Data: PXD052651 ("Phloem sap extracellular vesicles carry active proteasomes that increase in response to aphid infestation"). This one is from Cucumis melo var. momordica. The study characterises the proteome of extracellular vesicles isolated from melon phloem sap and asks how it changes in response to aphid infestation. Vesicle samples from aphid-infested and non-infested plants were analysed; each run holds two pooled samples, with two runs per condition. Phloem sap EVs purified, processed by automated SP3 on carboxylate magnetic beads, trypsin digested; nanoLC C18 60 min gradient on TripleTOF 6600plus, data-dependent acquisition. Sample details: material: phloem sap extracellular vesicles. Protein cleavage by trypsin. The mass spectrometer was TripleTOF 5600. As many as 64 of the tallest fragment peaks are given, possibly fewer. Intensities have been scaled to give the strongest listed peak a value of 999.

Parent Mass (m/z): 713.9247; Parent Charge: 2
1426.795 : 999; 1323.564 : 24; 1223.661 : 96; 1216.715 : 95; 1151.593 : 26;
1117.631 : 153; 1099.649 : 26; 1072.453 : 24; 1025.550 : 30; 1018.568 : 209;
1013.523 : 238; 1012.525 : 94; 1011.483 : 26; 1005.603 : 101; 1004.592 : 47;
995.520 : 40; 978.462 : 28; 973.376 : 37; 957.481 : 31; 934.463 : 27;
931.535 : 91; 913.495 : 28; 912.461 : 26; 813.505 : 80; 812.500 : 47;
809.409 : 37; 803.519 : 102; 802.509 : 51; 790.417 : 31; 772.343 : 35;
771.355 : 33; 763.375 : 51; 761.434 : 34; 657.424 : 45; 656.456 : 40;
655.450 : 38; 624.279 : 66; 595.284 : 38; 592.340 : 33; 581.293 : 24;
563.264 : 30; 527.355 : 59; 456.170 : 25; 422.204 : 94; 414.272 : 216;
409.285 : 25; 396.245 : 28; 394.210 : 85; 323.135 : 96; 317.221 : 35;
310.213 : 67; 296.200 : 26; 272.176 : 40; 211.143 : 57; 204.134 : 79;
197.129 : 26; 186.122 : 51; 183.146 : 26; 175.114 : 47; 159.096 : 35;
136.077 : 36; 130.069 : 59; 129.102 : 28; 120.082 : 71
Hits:
1) LPVVSGLNIYVPR (0.99)
Mods: none
Calculated mass: 1425.8344 Da
Matched intensity: 18%
Cleavages seen: 6 of 12
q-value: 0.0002
Measured neutral mass: 1425.835 Da
Order taken from the database: L1-P2, G6-L7, N8-V11, P12-R13
Ions assigned:
136.077: imm. Y
183.146: a2
211.143: b2
272.176: y2
310.213: b3
409.285: b4
761.434: y6
931.535: y8
1018.568: y9
1117.631: y10
1216.715: y11